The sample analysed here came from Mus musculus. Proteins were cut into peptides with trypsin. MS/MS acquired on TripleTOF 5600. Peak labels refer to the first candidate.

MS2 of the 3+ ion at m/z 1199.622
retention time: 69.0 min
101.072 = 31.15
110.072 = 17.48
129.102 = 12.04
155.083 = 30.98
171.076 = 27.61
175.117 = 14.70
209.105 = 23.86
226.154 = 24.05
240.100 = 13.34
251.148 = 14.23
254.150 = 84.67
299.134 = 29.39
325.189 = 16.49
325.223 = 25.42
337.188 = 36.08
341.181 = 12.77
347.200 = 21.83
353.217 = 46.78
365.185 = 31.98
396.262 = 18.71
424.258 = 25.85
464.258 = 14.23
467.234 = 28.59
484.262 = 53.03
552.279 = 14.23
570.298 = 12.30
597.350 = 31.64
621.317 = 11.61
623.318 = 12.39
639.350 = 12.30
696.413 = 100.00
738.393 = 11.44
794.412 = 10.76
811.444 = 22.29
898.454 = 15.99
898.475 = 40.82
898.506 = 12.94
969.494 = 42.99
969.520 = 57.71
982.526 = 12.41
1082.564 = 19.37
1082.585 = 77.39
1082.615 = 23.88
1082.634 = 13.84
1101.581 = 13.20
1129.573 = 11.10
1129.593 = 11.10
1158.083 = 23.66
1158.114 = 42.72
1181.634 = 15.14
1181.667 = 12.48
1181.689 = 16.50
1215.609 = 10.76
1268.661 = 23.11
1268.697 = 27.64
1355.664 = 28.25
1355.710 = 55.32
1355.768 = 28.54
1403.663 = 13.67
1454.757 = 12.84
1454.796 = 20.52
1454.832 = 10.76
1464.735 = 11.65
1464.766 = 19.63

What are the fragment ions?
175.117 (y1+); 347.200 (y3+); 484.262 (y4+); 597.350 (y5+); 696.413 (y6+); 811.444 (y7+); 898.475 (y8+); 969.520 (y9+); 1082.585 (y10+); 1181.667 (y11+); 1268.697 (y12+); 1355.710 (y13+); 1454.796 (y14+); 1101.581 (y20++); 1158.114 (y21++); 1215.609 (y22++); 1464.766 (y27++); 570.298 (b6+); 898.454 (b17++); 467.234 (y4-NH3+); 794.412 (y7-NH3+); 171.076 (b2-H2O+); 299.134 (b3-H2O+); 552.279 (b6-H2O+); 155.083 (internal PG); 209.105 (internal HA); 251.148 (internal IH); 254.150 (internal PGV); 353.217 (internal PGVV); 424.258 (internal PGVVA); 101.072 (immonium Q); 110.072 (immonium H)

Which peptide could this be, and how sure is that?
STQPGVVASQVLDLRDEEFAVSSVLASDVIHATR
Confidence: 0.99

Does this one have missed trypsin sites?
The peptide has 1, after R15.